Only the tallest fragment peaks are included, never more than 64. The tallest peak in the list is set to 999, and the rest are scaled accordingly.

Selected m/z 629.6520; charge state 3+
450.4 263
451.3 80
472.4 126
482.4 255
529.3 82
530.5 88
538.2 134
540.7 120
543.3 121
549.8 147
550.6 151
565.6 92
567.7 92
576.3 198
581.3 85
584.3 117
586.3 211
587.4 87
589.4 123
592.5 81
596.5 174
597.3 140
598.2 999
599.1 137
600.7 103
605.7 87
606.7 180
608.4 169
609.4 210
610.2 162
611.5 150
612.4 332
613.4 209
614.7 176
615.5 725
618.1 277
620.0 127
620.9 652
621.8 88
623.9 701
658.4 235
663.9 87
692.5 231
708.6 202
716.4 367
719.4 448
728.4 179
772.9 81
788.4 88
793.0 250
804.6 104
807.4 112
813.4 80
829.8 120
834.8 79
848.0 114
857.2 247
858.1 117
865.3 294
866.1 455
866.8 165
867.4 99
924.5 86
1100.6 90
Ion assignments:
- y4, 450.4
- y6, 692.5
- y7, 807.4
- y8(2+), 482.4
- y10(2+), 615.5
- y12(2+), 708.6
- y13(2+), 772.9
- b2, 472.4
- b3, 529.3
- b4, 658.4
- b6, 924.5
- b8(2+), 598.2
- b10(2+), 719.4
- b13(2+), 857.2
- parent-18(3+), 623.9
- y4+i, 451.3
Proposed sequence: (+229.16)-LEGEHERDLESTSR
Probability: 99%
Precursor error: +0.5 ppm
Share of listed intensity explained: 38%
Bonds covered: 9 of 13
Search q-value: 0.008
Taxon: Homo sapiens

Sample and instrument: organism=Homo sapiens. Digestion enzyme: trypsin. The peptide ions were fragmented by CID; the mass spectrometer was Orbitrap Fusion Lumos. The fragment scans are low resolution (about ±0.5 m/z).